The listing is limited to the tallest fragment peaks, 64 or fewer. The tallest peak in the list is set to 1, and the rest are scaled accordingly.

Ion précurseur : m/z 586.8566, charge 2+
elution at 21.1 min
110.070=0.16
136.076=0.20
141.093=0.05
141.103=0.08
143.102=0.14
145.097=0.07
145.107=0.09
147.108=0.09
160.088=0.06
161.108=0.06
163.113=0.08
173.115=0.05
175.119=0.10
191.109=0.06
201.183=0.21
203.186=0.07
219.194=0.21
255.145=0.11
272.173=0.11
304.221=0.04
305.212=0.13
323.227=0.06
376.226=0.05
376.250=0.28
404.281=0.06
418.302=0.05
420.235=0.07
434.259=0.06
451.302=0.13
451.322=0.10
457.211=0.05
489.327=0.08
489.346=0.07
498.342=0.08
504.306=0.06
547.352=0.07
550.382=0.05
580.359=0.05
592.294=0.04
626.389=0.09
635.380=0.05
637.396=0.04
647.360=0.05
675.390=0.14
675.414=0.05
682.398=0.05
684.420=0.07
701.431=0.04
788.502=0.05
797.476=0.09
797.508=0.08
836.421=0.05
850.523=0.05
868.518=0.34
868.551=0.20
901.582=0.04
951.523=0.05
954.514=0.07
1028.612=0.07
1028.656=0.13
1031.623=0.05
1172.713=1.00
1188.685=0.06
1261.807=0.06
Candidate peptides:
1. (itraq8)-AIGELIPR (tentative, 45%)
2. (itraq8)-AIGEIIPR (tentative, 45%)
Mass alone cannot separate the I and L versions.
Assigned peaks under the best match:
y1: 175.12
y2-NH3: 255.15
y2: 272.17
intact tag: 305.21
b1: 376.25
b2: 489.33
y4: 498.34
b4: 675.39
y7: 797.48
b6: 901.58

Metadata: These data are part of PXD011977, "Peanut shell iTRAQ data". Taxonomy: Arachis hypogaea. Sample details: run type: fraction series; material: shell; extract: high-pH reversed-phase peptide fraction; itraq channels: mixed treatment conditions. Peptides were generated by digestion with trypsin. Mass spectrometer used: TripleTOF 5600.